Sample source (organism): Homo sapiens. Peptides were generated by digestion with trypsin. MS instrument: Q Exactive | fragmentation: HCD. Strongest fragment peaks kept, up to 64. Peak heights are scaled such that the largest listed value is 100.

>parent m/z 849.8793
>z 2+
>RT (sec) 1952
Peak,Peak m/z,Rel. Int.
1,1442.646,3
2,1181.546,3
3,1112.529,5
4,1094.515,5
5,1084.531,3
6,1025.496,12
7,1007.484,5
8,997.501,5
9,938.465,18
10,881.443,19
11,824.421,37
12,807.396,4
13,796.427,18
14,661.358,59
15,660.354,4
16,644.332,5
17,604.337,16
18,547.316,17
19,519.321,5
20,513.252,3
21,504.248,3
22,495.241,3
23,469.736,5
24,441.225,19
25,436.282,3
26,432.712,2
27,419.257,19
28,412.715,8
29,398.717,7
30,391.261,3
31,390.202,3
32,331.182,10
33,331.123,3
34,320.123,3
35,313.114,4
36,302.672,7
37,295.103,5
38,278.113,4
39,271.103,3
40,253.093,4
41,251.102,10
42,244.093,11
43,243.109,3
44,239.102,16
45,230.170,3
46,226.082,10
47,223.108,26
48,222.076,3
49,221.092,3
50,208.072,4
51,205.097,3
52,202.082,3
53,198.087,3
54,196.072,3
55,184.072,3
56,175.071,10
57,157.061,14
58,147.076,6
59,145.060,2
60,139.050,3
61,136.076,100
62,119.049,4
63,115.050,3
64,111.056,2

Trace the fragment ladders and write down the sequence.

The precursor appears at m/z 849.8793 with charge 2+; its neutral mass is 1697.744 Da.

b series | from N-terminus | start H+ (1.007):
b1 419.257: +418.250 = N with the terminal +304.21
b2 547.316: +128.059 = Q
b3 604.337: +57.021 = G
b4 661.358: +57.021 = G
b5 824.421: +163.063 = Y
b6 881.443: +57.022 = G
b7 938.465: +57.022 = G
b8 1025.496: +87.031 = S
b9 1112.529: +87.033 = S
(MH+ - H2O) less the final b ion: 568.21 = a gap, left open

Partial sequence: [+304.2071]-NQGGYGGSS<568.21>.

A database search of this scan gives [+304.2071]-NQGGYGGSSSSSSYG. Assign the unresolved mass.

SSSSYG weighs 568.213, for the gap of 568.21.
The whole peptide comes to 1697.745 Da, against 1697.744 measured.

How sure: near certain
Peak assignments: 115.050 internal GG, 136.076 immonium Y, 145.060 internal GS, 147.076 internal SS-CO, 157.061 internal SS-H2O, 175.071 internal SS, 184.072 internal GGS-H2O, 202.082 internal GGS, 221.092 y2-H2O, 223.108 internal SY-CO, 239.102 y2, 243.109 internal QGG, 251.102 internal SY, 278.113 internal GGY, 391.261 a1, 419.257 b1, 519.321 a2, 547.316 b2, 604.337 b3, 644.332 b4-NH3, 661.358 b4, 796.427 a5, 807.396 b5-NH3, 824.421 b5, 881.443 b6, 938.465 b7, 997.501 a8, 1007.484 b8-H2O, 1025.496 b8, 1084.531 a9, 1094.515 b9-H2O, 1112.529 b9, 1181.546 b10-H2O, 1442.646 b13-H2O